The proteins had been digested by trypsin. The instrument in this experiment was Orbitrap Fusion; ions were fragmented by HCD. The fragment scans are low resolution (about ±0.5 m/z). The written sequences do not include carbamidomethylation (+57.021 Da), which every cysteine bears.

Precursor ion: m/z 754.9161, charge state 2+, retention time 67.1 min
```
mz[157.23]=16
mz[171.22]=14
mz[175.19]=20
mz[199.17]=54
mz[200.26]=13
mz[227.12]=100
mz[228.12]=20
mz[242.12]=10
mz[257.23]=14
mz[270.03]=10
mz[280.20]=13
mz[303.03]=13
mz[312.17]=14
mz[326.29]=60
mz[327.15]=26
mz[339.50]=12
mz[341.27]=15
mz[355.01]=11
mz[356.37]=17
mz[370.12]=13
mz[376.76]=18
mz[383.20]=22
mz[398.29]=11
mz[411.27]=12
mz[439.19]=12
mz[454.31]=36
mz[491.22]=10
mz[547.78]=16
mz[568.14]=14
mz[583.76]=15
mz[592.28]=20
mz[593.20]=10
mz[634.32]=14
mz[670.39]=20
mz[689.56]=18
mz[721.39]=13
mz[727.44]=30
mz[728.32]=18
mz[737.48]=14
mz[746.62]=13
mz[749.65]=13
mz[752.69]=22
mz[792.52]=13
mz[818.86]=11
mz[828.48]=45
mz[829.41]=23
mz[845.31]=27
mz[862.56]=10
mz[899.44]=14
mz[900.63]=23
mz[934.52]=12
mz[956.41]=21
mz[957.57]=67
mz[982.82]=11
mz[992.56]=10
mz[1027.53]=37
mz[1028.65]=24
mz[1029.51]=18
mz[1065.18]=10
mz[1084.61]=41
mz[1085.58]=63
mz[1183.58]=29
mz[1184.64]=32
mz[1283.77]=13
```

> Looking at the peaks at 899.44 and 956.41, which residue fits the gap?
Taking the difference yields 56.97, in agreement with glycine (G), residue mass 57.02.

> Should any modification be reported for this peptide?
Nope.

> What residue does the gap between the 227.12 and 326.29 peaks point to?
The gap equals 99.17 and corresponds to valine (V), which has a residue mass of 99.07.

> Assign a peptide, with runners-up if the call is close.
ILVVGAGATGGYFGAR
Estimated probability: 99%

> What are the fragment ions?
{"175.19": "y1+", "670.39": "y6+", "727.44": "y7+", "828.48": "y8+", "899.44": "y9+", "956.41": "y10+", "1027.53": "y11+", "1084.61": "y12+", "1183.58": "y13+", "227.12": "b2+", "326.29": "b3+", "157.23": "y1-H2O+", "199.17": "a2+", "454.31": "a5+", "728.32": "y7+ isotope", "829.41": "y8+ isotope", "1028.65": "y11+ isotope"}

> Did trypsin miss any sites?
No missed cleavages.

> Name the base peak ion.
The ion observed at m/z 227.12 is b2+. It represents the first 2 residues (IL), charge 1+.

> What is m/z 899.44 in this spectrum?
m/z 899.44, ion y9+, the last 9 residues (ATGGYFGAR), charge 1+.

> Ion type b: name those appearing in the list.
b2 and b3.